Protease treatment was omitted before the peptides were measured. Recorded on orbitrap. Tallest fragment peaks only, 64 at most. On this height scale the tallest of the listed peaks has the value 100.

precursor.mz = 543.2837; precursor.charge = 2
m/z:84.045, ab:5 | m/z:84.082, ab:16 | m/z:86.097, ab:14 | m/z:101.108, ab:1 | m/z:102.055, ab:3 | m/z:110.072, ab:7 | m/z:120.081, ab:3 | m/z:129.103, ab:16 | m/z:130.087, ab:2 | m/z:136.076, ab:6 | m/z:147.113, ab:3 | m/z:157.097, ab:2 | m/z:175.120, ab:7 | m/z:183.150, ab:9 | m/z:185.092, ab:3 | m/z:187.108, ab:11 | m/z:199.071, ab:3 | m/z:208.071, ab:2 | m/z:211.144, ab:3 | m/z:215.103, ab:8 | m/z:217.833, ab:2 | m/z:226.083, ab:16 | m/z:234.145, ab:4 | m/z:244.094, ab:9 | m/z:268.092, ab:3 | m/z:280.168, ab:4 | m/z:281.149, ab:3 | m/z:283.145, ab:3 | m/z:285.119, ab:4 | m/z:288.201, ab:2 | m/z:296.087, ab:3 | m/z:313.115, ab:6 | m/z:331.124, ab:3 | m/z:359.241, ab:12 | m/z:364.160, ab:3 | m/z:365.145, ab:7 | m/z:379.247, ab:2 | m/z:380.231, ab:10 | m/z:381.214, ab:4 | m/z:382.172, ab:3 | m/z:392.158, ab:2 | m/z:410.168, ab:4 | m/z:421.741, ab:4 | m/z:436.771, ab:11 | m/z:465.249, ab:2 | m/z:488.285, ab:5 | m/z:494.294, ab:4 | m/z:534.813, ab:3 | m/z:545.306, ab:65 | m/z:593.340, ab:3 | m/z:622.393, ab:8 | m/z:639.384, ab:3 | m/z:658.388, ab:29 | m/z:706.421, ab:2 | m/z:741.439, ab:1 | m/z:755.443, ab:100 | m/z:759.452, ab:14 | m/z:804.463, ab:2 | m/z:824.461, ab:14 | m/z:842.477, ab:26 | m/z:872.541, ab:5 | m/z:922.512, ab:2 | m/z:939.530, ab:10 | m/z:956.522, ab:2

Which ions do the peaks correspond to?
175.120 [y1 +R]; 288.201 [y2 +L]; 359.241 [y3 +A]; 488.285 [y4 +E]; 545.306 [y5 +G]; 658.388 [y6 +L]; 755.443 [y7 +P]; 842.477 [y8 +S]; 421.741 [y8++]; 956.522 [y9 +N]; 244.094 [b2 +EN]; 331.124 [b3 +S]; 824.461 [y8-H2O]; 226.083 [b2-H2O]; 313.115 [b3-H2O]; 410.168 [b4-H2O]; 102.055 [a1]; 157.097 [internal SP-CO]; 183.150 [internal PL-CO]; 185.092 [internal SP]; 211.144 [internal PL]; 84.045 [imm(E-H2O)]; 86.097 [imm(L/I)]

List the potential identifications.
ENSPLGEALR, 0.99

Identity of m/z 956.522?
The peak at m/z 956.522 is the ion y9, which here means the last 9 residues (NSPLGEALR), charge 1+.

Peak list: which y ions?
y1, y2, y3, y4, y5, y6, y7, y8 and y9.

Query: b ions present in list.
b2 and b3.

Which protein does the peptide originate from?
OCIA domain-containing protein 1 (OCIAD1, Q9NX40), residues 106 to 115.